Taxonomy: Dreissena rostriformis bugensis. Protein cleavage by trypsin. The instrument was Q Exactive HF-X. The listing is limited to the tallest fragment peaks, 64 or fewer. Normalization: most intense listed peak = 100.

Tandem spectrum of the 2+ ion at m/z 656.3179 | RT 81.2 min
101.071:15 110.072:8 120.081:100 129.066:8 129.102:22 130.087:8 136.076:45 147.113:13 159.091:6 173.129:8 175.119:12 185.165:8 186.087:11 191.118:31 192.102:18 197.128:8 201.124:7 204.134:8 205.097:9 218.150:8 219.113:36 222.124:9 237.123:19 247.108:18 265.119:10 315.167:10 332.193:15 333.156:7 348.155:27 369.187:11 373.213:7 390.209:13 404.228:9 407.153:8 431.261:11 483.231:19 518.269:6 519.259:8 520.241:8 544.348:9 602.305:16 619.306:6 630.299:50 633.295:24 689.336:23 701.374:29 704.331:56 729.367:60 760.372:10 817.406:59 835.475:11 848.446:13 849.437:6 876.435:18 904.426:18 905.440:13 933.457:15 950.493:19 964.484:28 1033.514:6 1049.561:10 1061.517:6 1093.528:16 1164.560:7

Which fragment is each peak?
175.119 = y1+ +R | 390.209 = y3+ +SQ | 633.295 = y5+ +NE | 704.331 = y6+ +A | 964.484 = y8+ +FL | 1093.528 = y9+ +E | 1164.560 = y10+ +A | 219.113 = b2+ +FA | 348.155 = b3+ +E | 904.426 = b8-H2O+ | 191.118 = a2+ | 101.071 = Imm-Q | 120.081 = Imm-F

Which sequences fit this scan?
{"FAEFLANESQR": "secure, 99%"}